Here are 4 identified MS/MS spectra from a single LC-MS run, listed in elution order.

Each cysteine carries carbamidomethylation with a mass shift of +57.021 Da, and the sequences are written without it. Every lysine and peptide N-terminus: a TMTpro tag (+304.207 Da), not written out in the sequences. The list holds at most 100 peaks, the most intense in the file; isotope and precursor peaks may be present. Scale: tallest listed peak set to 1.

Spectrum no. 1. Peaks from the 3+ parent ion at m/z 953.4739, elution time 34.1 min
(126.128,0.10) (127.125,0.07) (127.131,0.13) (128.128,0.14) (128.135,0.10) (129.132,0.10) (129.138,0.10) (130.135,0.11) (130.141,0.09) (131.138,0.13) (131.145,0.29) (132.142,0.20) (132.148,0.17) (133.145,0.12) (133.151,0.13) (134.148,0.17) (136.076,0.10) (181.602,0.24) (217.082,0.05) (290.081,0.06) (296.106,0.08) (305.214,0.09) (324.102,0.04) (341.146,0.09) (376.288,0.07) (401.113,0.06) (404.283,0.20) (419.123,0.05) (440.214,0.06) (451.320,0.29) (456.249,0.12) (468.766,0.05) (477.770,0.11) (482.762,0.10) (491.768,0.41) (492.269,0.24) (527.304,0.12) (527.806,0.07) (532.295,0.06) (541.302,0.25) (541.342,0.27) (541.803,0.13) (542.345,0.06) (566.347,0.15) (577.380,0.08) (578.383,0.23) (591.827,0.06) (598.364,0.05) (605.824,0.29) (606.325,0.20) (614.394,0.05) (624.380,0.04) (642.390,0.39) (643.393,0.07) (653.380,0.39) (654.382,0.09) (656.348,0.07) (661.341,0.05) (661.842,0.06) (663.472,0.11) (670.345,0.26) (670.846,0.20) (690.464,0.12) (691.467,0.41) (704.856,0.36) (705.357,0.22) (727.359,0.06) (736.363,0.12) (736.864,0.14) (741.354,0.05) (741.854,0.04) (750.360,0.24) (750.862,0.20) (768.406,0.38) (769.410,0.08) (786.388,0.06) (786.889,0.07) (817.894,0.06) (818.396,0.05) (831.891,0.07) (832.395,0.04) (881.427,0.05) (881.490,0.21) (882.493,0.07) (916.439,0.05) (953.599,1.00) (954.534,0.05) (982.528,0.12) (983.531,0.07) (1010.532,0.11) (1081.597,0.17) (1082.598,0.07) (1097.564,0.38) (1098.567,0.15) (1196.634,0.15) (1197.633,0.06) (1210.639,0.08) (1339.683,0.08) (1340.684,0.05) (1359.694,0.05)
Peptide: VHTPS[Formyl]GAVEECYVSELDSDK
Conf.: 85%
Interpreted peaks:
451.32	y1 +K
566.35	y2 +D
653.38	y3 +S
768.41	y4 +D
881.49	y5 +L
1010.53	y6 +E
1097.56	y7 +S
1196.63	y8 +V
1359.69	y9 +Y
404.28	b1 +V
541.34	b2 +H
642.39	b3 +T
456.25	b6^2+ +PS[Formyl]G
982.53	b7 +A
491.77	b7^2+
1081.60	b8 +V
541.30	b8^2+
1210.64	b9 +E
605.82	b9^2+
1339.68	b10 +E
670.35	b10^2+
750.36	b11^2+ +C
831.89	b12^2+ +Y
881.43	b13^2+ +V
624.38	b3-H2O
482.76	b7-H2O^2+
532.30	b8-H2O^2+
661.34	b10-H2O^2+
741.35	b11-H2O^2+
376.29	a1
614.39	a3
954.53	a7
217.08	int. SE
290.08	int. EC
296.11	int. CY-CO
324.10	int. CY
341.15	int. PS[Formyl]GA
401.11	int. EEC-H2O
419.12	int. EEC
440.21	int. PS[Formyl]GAV
136.08	Imm-Y
305.21	cleaved tag
126.13	tag reporter
127.13	tag reporter
127.13	tag reporter
128.13	tag reporter
128.14	tag reporter
129.13	tag reporter
129.14	tag reporter
130.14	tag reporter
130.14	tag reporter
131.14	tag reporter
131.15	tag reporter
132.14	tag reporter
132.15	tag reporter
133.15	tag reporter
133.15	tag reporter
134.15	tag reporter
492.27	b7^2+ 13C
541.80	b8^2+ 13C
542.35	b2 13C
606.33	b9^2+ 13C
643.39	b3 13C
654.38	y3 13C
661.84	b10-H2O^2+ 13C
670.85	b10^2+ 13C
741.85	b11-H2O^2+ 13C
750.86	b11^2+ 13C
769.41	y4 13C
832.40	b12^2+ 13C
882.49	y5 13C
983.53	b7 13C
1082.60	b8 13C
1098.57	y7 13C
1197.63	y8 13C
1340.68	b10 13C

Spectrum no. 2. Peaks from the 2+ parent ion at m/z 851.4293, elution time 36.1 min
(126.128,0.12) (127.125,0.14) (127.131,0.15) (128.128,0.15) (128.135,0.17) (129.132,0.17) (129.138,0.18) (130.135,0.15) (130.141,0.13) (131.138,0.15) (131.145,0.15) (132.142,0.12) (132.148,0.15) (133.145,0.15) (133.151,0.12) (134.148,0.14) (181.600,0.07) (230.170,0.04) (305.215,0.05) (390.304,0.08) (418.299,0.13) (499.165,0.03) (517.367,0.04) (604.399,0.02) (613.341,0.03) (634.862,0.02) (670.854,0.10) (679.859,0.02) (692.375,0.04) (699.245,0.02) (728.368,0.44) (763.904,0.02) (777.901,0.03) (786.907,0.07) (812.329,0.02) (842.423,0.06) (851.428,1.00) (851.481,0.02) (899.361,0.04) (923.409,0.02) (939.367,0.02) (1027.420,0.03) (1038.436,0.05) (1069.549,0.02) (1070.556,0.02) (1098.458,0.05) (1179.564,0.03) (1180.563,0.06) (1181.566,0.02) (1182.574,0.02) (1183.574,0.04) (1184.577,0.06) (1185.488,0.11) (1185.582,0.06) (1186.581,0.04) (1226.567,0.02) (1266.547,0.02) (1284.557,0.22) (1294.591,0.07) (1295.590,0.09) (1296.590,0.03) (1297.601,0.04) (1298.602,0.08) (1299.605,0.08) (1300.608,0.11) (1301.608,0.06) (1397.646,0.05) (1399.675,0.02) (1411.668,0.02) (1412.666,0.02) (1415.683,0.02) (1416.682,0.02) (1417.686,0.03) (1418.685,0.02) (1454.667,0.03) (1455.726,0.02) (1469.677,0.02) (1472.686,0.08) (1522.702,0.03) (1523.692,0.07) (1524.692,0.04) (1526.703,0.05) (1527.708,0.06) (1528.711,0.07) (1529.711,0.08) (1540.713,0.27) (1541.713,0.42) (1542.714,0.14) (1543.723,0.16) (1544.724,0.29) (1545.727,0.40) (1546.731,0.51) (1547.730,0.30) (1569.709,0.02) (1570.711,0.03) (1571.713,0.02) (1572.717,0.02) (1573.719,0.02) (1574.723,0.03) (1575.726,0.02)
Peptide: IVSAQSLAEDDVE plus a sodium ion in place of a proton (+21.982 Da), site not determined
Conf.: 90%
Interpreted peaks:
499.17	y4
699.25	y6 +AE
812.33	y7 +L
899.36	y8 +S
1027.42	y9 +Q
1098.46	y10 +A
1185.49	y11 +S
1284.56	y12 +V
418.30	b1 +I
517.37	b2 +V
604.40	b3 +S
1455.73	b11
1266.55	y12-H2O
390.30	a1
842.42	p-H2O^2+
851.43	p^2+
305.22	cleaved tag
126.13	tag reporter
127.13	tag reporter
127.13	tag reporter
128.13	tag reporter
128.14	tag reporter
129.13	tag reporter
129.14	tag reporter
130.14	tag reporter
130.14	tag reporter
131.14	tag reporter
131.15	tag reporter
132.14	tag reporter
132.15	tag reporter
133.15	tag reporter
133.15	tag reporter
134.15	tag reporter

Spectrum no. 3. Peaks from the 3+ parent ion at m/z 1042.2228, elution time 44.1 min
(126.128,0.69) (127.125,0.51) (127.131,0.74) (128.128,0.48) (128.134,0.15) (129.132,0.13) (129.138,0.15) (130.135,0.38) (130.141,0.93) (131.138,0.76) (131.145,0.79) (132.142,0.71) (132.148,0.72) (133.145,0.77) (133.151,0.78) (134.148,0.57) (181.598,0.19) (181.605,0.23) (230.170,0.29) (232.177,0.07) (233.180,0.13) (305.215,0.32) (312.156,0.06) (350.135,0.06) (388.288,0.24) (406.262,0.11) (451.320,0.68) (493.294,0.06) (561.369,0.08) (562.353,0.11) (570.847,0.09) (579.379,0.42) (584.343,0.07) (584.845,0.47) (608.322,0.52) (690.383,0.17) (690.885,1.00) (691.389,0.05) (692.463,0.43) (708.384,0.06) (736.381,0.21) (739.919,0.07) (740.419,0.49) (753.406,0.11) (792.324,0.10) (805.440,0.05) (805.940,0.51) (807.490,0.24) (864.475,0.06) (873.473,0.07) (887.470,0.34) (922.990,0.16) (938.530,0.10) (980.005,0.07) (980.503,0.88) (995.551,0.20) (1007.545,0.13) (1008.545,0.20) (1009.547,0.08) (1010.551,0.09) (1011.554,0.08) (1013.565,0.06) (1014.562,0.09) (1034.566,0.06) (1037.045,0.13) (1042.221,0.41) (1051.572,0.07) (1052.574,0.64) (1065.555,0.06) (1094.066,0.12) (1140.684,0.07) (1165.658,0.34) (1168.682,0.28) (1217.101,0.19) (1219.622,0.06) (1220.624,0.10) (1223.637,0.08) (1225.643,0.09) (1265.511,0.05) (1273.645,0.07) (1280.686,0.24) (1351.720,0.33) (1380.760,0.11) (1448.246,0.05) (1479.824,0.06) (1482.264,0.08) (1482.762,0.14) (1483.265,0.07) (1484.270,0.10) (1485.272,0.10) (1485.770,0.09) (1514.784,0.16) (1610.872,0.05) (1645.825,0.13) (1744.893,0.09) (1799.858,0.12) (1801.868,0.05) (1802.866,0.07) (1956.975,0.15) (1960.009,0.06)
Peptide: TSDQKPDVMYADIGGMDIQK
Conf.: 99%
Interpreted peaks:
451.32	y1 +K
579.38	y2 +Q
692.46	y3 +I
807.49	y4 +D
938.53	y5 +M
995.55	y6 +G
1052.57	y7 +G
1165.66	y8 +I
1280.69	y9 +D
1351.72	y10 +A
1514.78	y11 +Y
1645.83	y12 +M
1744.89	y13 +V
1956.98	y15 +PD
406.26	b1 +T
493.29	b2 +S
608.32	b3 +D
736.38	b4 +Q
1168.68	b5 +K
584.85	b5^2+
1380.76	b7 +PD
690.89	b7^2+
1479.82	b8 +V
740.42	b8^2+
1610.87	b9 +M
805.94	b9^2+
887.47	b10^2+ +Y
922.99	b11^2+ +A
1960.01	b12 +D
980.50	b12^2+
1037.05	b13^2+ +I
1065.56	b14^2+ +G
1094.07	b15^2+ +G
1217.10	b17^2+ +MD
1273.65	b18^2+ +I
561.37	y2-H2O
562.35	y2-NH3
1034.57	y7-H2O
708.38	a4
1140.68	a5
1042.22	p^3+
312.16	int. PDV
350.14	int. YAD
305.22	cleaved tag
126.13	tag reporter
127.13	tag reporter
127.13	tag reporter
128.13	tag reporter
128.13	tag reporter
129.13	tag reporter
129.14	tag reporter
130.14	tag reporter
130.14	tag reporter
131.14	tag reporter
131.15	tag reporter
132.14	tag reporter
132.15	tag reporter
133.15	tag reporter
133.15	tag reporter
134.15	tag reporter
691.39	b7^2+ 13C

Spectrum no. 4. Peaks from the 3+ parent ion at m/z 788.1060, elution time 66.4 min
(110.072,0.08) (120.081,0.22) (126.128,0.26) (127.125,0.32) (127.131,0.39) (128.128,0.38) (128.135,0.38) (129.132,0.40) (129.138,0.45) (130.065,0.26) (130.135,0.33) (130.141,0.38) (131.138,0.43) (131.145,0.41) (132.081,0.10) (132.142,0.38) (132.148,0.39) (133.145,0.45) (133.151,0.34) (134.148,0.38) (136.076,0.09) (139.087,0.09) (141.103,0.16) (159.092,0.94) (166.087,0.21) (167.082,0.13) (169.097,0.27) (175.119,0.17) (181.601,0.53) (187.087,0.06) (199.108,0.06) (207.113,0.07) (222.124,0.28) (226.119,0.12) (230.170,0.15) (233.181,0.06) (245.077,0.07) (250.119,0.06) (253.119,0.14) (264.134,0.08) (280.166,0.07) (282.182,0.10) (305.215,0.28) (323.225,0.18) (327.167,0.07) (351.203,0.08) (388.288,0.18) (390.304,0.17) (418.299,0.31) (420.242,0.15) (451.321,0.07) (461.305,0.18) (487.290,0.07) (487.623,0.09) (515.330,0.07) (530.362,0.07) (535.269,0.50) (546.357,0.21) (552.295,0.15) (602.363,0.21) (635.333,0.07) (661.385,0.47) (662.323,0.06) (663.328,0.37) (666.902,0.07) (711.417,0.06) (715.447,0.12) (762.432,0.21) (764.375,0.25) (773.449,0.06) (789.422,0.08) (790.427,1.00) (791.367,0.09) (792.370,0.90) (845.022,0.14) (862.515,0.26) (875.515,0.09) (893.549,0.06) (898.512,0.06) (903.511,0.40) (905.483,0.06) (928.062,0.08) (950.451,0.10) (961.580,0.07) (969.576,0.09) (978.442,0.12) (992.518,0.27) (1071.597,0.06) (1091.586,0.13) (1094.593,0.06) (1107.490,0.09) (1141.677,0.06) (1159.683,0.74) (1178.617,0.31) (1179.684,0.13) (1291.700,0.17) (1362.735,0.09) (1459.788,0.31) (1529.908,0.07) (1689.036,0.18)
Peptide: IQDEIPALSVSRPQTGLSF
Conf.: 99%
Interpreted peaks:
166.09	y1 +F
253.12	y2 +S
905.48	y8
992.52	y9 +S
1091.59	y10 +V
1178.62	y11 +S
1291.70	y12 +L
1362.74	y13 +A
1459.79	y14 +P
418.30	b1 +I
546.36	b2 +Q
661.39	b3 +D
790.43	b4 +E
903.51	b5 +I
1071.60	b7 +PA
390.30	a1
762.43	a4
875.52	a5
282.18	int. IPA
327.17	int. PQT
120.08	Imm-F
305.22	cleaved tag
126.13	tag reporter
127.13	tag reporter
127.13	tag reporter
128.13	tag reporter
128.14	tag reporter
129.13	tag reporter
129.14	tag reporter
130.14	tag reporter
130.14	tag reporter
131.14	tag reporter
131.15	tag reporter
132.14	tag reporter
132.15	tag reporter
133.15	tag reporter
133.15	tag reporter
134.15	tag reporter

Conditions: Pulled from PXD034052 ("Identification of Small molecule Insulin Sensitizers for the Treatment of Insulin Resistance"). The sample is from Mus musculus. Reduction, alkylation, SP3 cleanup, trypsin/Lys-C digestion, TMTpro-16plex labelling, pooling, basic pH reverse-phase fractionation (24 fractions, 12 analysed), stage-tip desalting, LC-MS/MS on Orbitrap Eclipse. Conditions of this sample: multiplex: pooled TMTpro-16plex channels of mixed experimental conditions. Peptides were generated by digestion with trypsin. Recorded with HCD fragmentation (instrument: Orbitrap Eclipse).